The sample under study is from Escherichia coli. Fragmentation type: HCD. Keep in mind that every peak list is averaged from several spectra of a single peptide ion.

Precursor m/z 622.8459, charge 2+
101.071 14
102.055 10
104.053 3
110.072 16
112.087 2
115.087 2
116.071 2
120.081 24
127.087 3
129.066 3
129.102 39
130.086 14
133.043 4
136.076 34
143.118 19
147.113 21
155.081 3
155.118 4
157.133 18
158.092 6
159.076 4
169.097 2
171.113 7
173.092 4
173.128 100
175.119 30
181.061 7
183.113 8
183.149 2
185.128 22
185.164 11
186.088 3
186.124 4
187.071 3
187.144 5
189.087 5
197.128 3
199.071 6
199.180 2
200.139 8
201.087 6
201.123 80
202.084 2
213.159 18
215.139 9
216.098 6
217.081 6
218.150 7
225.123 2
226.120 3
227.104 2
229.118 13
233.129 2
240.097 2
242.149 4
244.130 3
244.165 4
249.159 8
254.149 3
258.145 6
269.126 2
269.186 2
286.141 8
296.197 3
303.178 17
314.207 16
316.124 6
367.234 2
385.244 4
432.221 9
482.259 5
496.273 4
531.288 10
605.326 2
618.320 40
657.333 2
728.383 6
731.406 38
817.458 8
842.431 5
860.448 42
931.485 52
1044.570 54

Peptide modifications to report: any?
No reportable modification.

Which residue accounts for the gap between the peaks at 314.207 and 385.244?
They sit 71.037 apart, and that matches alanine (A) (residue mass 71.037).

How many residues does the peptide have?
Its length is 11 residues.

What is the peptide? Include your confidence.
1. TVLAELSVEQR: almost certain, 99%

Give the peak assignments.
m/z 175.119: y1
m/z 303.178: y2
m/z 432.221: y3
m/z 531.288: y4
m/z 618.320: y5
m/z 731.406: y6
m/z 860.448: y7
m/z 931.485: y8
m/z 1044.570: y9
m/z 201.123: b2
m/z 314.207: b3
m/z 385.244: b4
m/z 158.092: y1-NH3
m/z 842.431: y7-H2O
m/z 183.113: b2-H2O
m/z 296.197: b3-H2O
m/z 367.234: b4-H2O
m/z 496.273: b5-H2O
m/z 173.128: a2
m/z 157.133: internal LA-CO
m/z 173.092: internal AE-CO
m/z 185.128: internal LA
m/z 185.164: internal VL-CO
m/z 201.087: internal AE
m/z 213.159: internal VL
m/z 229.118: internal VE
m/z 101.071: imm. Q
m/z 102.055: imm. E
m/z 112.087: imm. R-NH3

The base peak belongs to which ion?
The identity of the m/z 173.128 peak is a2: the first 2 residues (TV), charge 1+, minus CO.